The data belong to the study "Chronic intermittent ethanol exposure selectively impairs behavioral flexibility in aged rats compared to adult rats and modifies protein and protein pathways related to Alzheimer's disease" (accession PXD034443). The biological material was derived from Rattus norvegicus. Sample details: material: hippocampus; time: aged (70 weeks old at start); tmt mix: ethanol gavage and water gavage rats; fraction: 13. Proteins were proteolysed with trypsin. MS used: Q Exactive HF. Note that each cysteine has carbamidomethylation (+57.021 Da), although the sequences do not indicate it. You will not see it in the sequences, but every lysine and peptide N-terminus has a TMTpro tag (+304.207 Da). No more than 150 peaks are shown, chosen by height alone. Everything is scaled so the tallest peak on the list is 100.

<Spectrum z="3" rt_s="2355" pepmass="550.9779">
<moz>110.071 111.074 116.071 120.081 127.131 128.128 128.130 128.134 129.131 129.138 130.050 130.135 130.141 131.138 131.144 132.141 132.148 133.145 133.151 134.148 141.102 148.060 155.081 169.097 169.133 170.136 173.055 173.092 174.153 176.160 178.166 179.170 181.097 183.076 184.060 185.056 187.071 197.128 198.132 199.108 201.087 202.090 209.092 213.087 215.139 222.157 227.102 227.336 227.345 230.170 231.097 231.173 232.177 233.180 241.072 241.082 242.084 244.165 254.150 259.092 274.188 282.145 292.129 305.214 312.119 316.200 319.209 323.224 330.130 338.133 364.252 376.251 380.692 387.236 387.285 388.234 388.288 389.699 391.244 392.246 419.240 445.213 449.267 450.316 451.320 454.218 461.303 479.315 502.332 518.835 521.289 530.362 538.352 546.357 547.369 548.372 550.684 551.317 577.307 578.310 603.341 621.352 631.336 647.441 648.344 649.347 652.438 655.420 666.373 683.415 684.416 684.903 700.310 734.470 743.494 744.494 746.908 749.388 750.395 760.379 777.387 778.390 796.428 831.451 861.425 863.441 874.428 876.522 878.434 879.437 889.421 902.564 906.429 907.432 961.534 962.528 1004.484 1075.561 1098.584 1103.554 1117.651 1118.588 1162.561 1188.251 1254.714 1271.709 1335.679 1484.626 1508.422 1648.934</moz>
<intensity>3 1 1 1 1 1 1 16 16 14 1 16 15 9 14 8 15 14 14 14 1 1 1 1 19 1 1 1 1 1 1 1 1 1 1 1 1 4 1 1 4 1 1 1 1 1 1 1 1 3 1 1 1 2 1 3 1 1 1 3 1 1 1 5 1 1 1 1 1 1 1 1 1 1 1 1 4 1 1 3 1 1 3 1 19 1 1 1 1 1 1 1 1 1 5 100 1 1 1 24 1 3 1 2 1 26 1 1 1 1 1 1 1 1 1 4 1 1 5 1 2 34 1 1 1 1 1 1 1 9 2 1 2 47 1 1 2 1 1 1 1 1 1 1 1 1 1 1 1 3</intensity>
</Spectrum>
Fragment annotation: reporter ion (127.131), reporter ion (128.128), reporter ion (128.130), reporter ion (128.134), reporter ion (129.131), reporter ion (129.138), reporter ion (130.135), reporter ion (130.141), reporter ion (131.138), reporter ion (131.144), reporter ion (132.141), reporter ion (132.148), reporter ion (133.145), reporter ion (133.151), reporter ion (134.148), internal-PV-28 (169.133), internal-PV-28 13C (170.136), internal-EA-28 (173.092), internal-EA-18 (183.076), internal-GE (187.071), internal-PV (197.128), internal-PV 13C (198.132), internal-EP-28 (199.108), internal-EA (201.087), internal-EA 13C (202.090), internal-EP-18 (209.092), internal-EP (227.102), internal-EE-28 (231.097), internal-EE-18 (241.082), internal-EE-18 13C (242.084), internal-EE (259.092), tag ion (305.214), internal-EAE-18 (312.119), internal-EAE (330.130), a1 (364.252), b1 (392.246), b2 (449.267), y1 (451.320), y2-18 (530.362), y2 (548.372), b3 (578.310), a4 (621.352), b4-18 (631.336), y3 (647.441), b4 (649.347), y4 (744.494), a5 (750.395), b5-18 (760.379), b5 (778.390), a6 (879.437), b6-18 (889.421), b6 (907.432), b7 (1004.484), a8 (1075.561), b8 (1103.554)
Best candidate: SGEAEEPVPK
Probability: 0.99
Mods: only the fixed ones
Precursor error: -0.2 ppm
Matched intensity: 89%
Species: Rattus norvegicus
Neutral mass: 1649.912 Da
Order not fixed by the main ion series: none